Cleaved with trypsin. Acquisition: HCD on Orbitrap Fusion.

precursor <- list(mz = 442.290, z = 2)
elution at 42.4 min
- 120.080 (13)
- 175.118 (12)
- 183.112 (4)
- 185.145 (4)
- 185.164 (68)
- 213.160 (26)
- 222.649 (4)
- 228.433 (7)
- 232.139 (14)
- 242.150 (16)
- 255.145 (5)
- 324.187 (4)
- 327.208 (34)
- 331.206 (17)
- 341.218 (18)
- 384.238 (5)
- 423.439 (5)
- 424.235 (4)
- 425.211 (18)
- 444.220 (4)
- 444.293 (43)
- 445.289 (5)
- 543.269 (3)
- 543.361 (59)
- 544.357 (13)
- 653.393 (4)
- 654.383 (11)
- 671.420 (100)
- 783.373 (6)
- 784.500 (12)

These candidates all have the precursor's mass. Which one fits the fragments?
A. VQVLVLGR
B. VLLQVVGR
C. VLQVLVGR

Answer: C
Matched b and y ion counts: 6 for A, 6 for B and 10 for C.

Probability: 0.99
Annotated peaks:
y1 175.12
a2 185.16
b2 213.16
y4 2+ 222.65
y2 232.14
int(LQ) 242.15
b3-NH3 324.19
y3 331.21
b3 341.22
y7-NH3 2+ 384.24
y4 444.29
y5 543.36
y6-NH3 654.38
y6 671.42
y7 784.50